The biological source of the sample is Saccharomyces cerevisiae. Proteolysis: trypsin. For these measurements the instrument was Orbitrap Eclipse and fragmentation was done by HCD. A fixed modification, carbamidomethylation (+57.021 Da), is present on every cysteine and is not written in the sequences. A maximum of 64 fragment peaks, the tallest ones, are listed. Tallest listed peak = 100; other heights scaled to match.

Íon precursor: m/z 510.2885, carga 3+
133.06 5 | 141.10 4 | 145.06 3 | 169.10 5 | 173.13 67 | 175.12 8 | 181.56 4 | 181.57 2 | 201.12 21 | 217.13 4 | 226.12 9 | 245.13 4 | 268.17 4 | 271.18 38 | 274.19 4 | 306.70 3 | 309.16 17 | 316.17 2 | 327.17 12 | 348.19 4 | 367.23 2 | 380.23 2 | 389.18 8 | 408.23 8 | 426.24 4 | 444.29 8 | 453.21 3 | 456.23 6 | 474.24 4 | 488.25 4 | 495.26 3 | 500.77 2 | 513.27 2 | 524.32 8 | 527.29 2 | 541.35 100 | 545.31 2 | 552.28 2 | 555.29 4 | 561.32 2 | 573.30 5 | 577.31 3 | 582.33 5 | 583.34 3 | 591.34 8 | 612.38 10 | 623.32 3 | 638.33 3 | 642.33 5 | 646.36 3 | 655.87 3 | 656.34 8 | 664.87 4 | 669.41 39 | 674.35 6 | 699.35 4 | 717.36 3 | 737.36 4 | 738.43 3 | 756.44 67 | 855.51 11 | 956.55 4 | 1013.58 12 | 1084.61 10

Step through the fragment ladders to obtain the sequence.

The neutral mass of the precursor (m/z 510.2885, 3+) is 1527.844 Da.

For the y series, read from the C-terminus and start from water plus a proton (19.018):
y1 175.12: +156.10 = R
y2 274.19: +99.07 = V
y(n) 444.29: +170.10 = a gap (could be A + V, or G + L/I, in either order)
y(n) 541.35: +97.06 = P
y(n) 612.38: +71.03 = A
y(n) 669.41: +57.03 = G
y(n) 756.44: +87.03 = S
y(n) 855.51: +99.07 = V
y(n) 956.55: +101.04 = T
y(n) 1013.58: +57.03 = G
y(n) 1084.61: +71.03 = A
Subtracting the last y ion from MH+: 444.24 = a gap, left open

b ladder as read from the N-terminus, with a proton (1.007) as the base:
b2 201.12: +200.11 = a gap (could be L/I + S, or T + V, in either order)
b3 348.19: +147.07 = F
b(n) 573.30: +225.11 = a gap (could be P + Q, in either order)
b(n) 674.35: +101.05 = T

Joining the ladders at b 348.19 and y 1084.61: 97.06 = P

These singly charged ions give only part of the sequence: (200.11 Da)FPAGTVSGAP(170.10 Da)VR.

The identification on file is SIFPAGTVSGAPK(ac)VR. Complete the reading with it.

The gap of 200.11 is SI, calculated 200.116.
The gap of 170.10 is K(ac), calculated 170.106.
Whole peptide: calculated 1527.841 Da, measured 1527.844.

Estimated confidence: very high
Assigned peaks: 541.35 y4 | 173.13 a2 | 756.44 y7 | 669.41 y6 | 271.18 y4++ | 201.12 b2 | 1013.58 y10 | 327.17 int PAGT | 855.51 y8 | 612.38 y5 | 1084.61 y11 | 226.12 int PAG | 591.34 y12++ | 175.12 y1 | 656.34 b7-H2O | 524.32 y4-NH3 | 444.29 y3 | 674.35 b7 | 573.30 b6 | 169.10 int PA | 582.33 y12-H2O++ | 268.17 int PK(ac) | 426.24 int PAGTV | 664.87 y13++ | 245.13 int FP | 555.29 b6-H2O | 141.10 int PA-CO | 956.55 y9 | 217.13 int FP-CO | 348.19 b3 | 274.19 y2 | 145.06 int SG | 306.70 y5++ | 738.43 y7-H2O | 646.36 a7 | 655.87 y13-H2O++ | 316.17 int FPA | 367.23 int PK(ac)V | 513.27 int PAGTVS | 545.31 a6